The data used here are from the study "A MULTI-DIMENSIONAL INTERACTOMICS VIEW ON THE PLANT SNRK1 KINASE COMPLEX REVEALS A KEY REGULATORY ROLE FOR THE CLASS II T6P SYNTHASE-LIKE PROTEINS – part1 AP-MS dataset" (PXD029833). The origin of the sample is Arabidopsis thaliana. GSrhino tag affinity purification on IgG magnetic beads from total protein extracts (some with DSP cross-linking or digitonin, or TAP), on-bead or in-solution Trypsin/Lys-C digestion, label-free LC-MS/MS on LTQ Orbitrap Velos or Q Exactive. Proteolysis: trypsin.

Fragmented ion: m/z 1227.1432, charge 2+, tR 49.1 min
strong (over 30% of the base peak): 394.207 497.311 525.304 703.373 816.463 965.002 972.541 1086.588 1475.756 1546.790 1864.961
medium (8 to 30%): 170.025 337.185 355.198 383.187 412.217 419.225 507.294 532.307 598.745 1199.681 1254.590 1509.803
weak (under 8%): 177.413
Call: GLSGPLPADVAM[Oxidation]ELNGVLGNLNGTK
Confidence: 0.90
Close rivals: none found
PTMs: oxidation on M12
Monoisotopic mass: 2452.2632 Da
Intensity explained: 86%
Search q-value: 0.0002
From protein: SUPPRESSOR-OF-WHITE-APRICOT/SURP RNA-binding domain containing protein 1 (SWAP1, O49570)
Neutral mass: 2452.272 Da
Order not shown by the fragments: G1-P5, P7-V10, M12-E13, G16-V17, G19-N20, N22-K25
Fragment ions: 419.225 [y4], 532.307 [y5], 703.373 [y7], 816.463 [y8], 972.541 [y10], 1086.588 [y11], 1199.681 [y12], 1475.756 [y14], 1546.790 [y15], 965.002 [y19++], 412.217 [b5], 525.304 [b6], 1254.590 [b13], 394.207 [b5-H2O], 507.294 [b6-H2O], 497.311 [a6], 355.198 [int LSGP]